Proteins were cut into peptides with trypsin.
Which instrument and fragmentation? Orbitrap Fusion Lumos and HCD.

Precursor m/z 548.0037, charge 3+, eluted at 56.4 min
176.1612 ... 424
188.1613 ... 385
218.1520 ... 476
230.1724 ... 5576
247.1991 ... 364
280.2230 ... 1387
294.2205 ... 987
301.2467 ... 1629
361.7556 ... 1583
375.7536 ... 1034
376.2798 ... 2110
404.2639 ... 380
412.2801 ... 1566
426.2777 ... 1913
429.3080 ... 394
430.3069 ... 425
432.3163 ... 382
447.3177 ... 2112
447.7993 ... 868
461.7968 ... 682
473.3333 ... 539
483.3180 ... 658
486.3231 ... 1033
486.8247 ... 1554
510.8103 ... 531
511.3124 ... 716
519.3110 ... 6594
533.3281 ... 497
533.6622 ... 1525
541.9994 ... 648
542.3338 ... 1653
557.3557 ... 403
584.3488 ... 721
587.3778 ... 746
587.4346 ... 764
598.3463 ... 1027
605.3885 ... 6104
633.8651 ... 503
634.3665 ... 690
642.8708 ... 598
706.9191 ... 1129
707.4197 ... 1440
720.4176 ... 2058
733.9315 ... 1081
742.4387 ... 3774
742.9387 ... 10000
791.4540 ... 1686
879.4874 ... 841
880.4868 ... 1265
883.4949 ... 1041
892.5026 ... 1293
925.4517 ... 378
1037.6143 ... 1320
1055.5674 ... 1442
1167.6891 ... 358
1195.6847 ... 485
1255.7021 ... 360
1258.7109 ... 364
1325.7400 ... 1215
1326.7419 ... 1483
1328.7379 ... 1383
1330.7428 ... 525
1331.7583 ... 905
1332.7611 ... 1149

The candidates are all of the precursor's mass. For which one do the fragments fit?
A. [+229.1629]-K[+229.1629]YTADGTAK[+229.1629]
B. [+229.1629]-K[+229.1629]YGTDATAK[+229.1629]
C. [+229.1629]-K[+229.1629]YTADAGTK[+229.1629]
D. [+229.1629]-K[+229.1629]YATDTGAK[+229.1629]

Choice A ([+229.1629]-K[+229.1629]YTADGTAK[+229.1629]). A count of matched b and y ions gives 17 for A, 11 for B, 14 for C and 15 for D.

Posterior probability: 99%
What each peak is: 519.3110 = b(5)^2+, 605.3885 = y(4), 230.1724 = intact tag, 447.3177 = y(2), 376.2798 = y(1), 720.4176 = y(5), 426.2777 = b(3)^2+, 791.4540 = y(6), 1055.5674 = y(8), 1037.6143 = b(5), 892.5026 = y(7), 375.7536 = b(2)^2+, 598.3463 = b(7)^2+, 294.2205 = b(1)^2+, 587.4346 = b(1), 587.3778 = y(4)-18, 634.3665 = b(8)^2+ iso1, 461.7968 = b(4)^2+, 541.9994 = parent-18^3+, 633.8651 = b(8)^2+, 1195.6847 = b(7), 429.3080 = y(2)-18, 1167.6891 = a(7)